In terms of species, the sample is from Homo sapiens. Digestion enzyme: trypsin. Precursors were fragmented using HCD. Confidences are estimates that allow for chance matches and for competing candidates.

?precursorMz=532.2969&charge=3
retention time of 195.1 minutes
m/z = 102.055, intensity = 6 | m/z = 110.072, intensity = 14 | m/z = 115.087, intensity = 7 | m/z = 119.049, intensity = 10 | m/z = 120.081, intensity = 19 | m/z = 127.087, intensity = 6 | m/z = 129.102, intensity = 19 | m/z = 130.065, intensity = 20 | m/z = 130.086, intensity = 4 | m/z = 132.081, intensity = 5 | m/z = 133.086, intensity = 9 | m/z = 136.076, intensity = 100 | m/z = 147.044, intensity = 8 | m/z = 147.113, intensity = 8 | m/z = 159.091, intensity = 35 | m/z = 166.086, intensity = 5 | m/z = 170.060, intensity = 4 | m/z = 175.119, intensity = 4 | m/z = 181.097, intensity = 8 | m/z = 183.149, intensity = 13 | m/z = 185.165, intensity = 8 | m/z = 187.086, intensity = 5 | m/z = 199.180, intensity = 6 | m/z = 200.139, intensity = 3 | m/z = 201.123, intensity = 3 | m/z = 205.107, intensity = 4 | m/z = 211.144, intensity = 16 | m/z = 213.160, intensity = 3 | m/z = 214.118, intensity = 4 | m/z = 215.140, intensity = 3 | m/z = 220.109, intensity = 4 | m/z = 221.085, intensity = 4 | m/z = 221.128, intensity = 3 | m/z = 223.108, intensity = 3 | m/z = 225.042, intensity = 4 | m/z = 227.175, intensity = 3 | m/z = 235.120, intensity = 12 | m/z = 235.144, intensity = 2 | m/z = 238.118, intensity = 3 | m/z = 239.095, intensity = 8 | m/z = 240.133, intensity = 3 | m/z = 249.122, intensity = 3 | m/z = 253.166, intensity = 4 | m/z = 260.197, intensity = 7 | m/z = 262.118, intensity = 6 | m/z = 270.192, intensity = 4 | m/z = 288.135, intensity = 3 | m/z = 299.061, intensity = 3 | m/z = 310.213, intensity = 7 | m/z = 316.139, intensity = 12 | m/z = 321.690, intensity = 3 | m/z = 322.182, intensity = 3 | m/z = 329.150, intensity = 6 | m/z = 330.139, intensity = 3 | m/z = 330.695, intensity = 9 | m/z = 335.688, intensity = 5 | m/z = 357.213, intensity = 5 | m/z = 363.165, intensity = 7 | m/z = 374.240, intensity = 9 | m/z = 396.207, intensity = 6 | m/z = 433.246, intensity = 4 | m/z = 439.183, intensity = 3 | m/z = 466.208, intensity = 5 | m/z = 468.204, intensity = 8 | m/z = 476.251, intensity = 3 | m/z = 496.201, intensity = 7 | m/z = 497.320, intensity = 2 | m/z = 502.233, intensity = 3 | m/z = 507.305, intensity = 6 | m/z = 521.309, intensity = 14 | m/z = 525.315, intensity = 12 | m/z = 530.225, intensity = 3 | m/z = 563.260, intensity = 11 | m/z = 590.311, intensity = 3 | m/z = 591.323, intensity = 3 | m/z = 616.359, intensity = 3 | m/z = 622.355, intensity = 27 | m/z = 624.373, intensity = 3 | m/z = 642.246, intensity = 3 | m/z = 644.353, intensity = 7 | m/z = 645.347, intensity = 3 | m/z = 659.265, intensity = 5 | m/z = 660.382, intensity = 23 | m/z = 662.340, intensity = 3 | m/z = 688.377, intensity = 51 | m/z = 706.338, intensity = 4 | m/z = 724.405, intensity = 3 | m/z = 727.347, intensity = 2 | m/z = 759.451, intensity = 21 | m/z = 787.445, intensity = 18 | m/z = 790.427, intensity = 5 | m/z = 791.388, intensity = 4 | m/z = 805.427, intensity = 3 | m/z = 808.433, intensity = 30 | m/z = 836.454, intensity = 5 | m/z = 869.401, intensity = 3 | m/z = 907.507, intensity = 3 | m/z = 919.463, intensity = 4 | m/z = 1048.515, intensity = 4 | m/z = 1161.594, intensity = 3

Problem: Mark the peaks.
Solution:
147.113,y1 +K
260.197,y2 +L
374.240,y3 +N
521.309,y4 +F
622.355,y5 +T
808.433,y6 +W
907.507,y7 +V
270.192,b2 +IR
525.315,b5 +GPT
688.377,b6 +Y
787.445,b7 +V
129.102,y1-H2O
130.086,y1-NH3
357.213,y3-NH3
790.427,y6-H2O
396.207,y6-NH3++
253.166,b2-NH3
127.087,b2-NH3++
507.305,b5-H2O
335.688,b6-H2O++
497.320,a5
660.382,a6
759.451,a7
221.128,internal TF-CO
249.122,internal TF
262.118,internal FN
288.135,internal WT
363.165,internal TFN
476.251,internal TFNL
120.081,F immonium
136.076,Y immonium
159.091,W immonium

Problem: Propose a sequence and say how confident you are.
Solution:
#1 IRGPTYVWTFNLK 99%

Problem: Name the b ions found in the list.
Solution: b2, b5, b6 and b7.